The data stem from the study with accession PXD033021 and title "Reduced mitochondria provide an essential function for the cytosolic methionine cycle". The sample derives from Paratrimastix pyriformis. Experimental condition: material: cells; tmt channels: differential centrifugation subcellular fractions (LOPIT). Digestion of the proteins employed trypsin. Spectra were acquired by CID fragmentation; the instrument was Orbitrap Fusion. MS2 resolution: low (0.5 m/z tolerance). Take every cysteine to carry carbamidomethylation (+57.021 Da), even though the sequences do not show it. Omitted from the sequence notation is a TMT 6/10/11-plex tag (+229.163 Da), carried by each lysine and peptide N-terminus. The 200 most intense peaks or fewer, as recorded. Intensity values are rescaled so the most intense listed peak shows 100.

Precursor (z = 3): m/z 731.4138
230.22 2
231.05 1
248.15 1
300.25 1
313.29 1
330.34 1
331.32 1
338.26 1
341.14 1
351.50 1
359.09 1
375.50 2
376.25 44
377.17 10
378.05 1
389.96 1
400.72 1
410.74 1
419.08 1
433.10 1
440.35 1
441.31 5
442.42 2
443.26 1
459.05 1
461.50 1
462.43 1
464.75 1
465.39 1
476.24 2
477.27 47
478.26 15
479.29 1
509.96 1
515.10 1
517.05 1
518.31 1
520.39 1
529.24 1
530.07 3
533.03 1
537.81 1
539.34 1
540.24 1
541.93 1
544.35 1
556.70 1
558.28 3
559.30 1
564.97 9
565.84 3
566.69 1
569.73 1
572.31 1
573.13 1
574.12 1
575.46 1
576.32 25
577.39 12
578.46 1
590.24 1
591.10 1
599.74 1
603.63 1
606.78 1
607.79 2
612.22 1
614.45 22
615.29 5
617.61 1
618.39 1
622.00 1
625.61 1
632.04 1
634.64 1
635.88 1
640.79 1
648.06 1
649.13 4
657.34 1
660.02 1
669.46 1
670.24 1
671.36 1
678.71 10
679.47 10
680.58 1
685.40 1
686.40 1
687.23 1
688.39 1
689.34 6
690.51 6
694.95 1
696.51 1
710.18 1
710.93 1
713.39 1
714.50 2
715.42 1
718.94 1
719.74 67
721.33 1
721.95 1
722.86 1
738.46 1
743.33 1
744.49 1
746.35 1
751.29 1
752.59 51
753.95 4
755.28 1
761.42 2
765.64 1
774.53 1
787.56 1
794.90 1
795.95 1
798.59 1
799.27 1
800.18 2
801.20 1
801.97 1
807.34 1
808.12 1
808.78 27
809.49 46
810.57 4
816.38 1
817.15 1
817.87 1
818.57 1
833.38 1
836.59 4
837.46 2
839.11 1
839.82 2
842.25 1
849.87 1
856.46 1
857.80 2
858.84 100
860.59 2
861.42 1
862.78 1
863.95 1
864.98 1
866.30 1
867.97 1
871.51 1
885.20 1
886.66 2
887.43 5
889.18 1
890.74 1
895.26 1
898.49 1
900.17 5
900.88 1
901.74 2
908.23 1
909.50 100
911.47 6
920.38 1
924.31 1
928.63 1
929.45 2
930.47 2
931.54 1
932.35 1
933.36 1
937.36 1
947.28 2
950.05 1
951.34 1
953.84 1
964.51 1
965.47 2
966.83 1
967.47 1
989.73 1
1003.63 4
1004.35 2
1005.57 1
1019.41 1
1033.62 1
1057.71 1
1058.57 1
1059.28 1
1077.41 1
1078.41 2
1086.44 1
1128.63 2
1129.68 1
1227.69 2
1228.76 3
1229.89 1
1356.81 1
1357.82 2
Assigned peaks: y1 (376.25) | y2 (477.27) | y3 (576.32) | y4 (689.34) | y5 (836.59) | b8++ (564.97) | b9 (1228.76) | b9++ (614.45) | b10++ (678.71) | b11++ (752.59) | b12++ (808.78) | b13++ (858.84) | y3-H2O (558.28) | b2-H2O (441.31) | b6-H2O (911.47) | b14-H2O++ (900.17) | y1 M+1 (377.17) | y2 M+1 (478.26) | y3-H2O M+1 (559.30) | y3 M+1 (577.39) | y5 M+1 (837.46) | b9 M+1 (1229.89)
Putative peptide: DNIN(+0.98)IEEAVQFLVTK
Conf.: toss-up
Other candidates: DN(+0.98)INIEEAVQFLVTK (long shot); DNINIEEAVQ(+0.98)FLVTK (long shot)
Protein match: Ras-related protein Rab (PAPYR_3083, A0ABQ8UNR5)
Position in protein: 169-183
Measured neutral mass: 2191.220 Da